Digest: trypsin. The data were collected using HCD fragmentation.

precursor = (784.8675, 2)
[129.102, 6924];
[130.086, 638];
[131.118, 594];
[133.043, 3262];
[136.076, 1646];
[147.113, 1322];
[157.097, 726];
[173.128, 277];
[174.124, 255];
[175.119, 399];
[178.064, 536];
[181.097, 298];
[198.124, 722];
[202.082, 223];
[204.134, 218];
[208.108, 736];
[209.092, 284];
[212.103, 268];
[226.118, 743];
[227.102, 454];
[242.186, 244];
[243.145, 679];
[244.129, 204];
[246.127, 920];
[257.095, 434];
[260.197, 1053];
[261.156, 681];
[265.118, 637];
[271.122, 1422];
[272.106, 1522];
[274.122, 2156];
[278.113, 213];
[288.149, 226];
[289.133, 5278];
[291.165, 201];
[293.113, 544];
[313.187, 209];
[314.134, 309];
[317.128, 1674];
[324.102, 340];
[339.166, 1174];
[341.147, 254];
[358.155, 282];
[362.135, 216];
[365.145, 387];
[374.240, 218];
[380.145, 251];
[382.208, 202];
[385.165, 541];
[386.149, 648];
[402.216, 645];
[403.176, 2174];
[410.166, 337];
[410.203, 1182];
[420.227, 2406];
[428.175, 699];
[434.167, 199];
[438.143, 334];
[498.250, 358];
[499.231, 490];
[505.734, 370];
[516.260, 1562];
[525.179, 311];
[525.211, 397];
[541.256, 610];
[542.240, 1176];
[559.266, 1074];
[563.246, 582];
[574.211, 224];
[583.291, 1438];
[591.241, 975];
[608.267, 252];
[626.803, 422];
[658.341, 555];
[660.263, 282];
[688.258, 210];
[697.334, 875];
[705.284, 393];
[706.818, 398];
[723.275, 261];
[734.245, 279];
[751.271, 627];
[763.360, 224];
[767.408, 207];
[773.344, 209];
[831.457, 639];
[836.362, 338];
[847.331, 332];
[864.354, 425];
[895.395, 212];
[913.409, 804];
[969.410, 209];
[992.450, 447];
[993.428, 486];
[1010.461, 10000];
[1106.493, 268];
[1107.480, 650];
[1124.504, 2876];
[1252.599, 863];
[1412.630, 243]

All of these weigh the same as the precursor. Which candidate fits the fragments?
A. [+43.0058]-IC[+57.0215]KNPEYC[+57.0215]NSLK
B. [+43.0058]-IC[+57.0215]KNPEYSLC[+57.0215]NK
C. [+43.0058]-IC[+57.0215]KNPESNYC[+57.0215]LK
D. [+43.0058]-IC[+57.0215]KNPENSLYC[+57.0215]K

Chosen: C ([+43.0058]-IC[+57.0215]KNPESNYC[+57.0215]LK). Ion matches (b and y): 13 for A, 13 for B, 16 for C and 13 for D.

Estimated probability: 0.99
Marked peaks: 129.102 a1, 130.086 y1-NH3, 133.043 imm(C(cam)), 136.076 imm(Y), 147.113 y1, 157.097 b1, 202.082 int(SN), 209.092 int(PE-H2O), 212.103 int(NP), 227.102 int(PE), 242.186 y2-H2O, 243.145 int(KN), 246.127 int(C[+57.0215]L-CO), 260.197 y2, 274.122 int(C[+57.0215]L), 278.113 int(NY), 289.133 a2, 314.134 int(PES), 317.128 b2, 324.102 int(YC[+57.0215]), 341.147 int(NPE), 365.145 int(SNY), 402.216 y3-H2O, 403.176 int(C[+57.0215]KN), 420.227 y3, 428.175 int(NPES), 438.143 int(NYC[+57.0215]), 505.734 y8²⁺, 525.179 int(SNYC[+57.0215]), 541.256 b4-H2O, 542.240 b4-NH3, 559.266 b4, 583.291 y4, 591.241 int(PESNY), 626.803 y10²⁺, 697.334 y5, 706.818 y11²⁺, 751.271 int(PESNYC[+57.0215]), 895.395 y7-H2O, 913.409 y7, 969.410 b8-NH3, 992.450 y8-H2O, 993.428 y8-NH3, 1010.461 y8, 1106.493 y9-H2O, 1107.480 y9-NH3, 1124.504 y9, 1252.599 y10, 1412.630 y11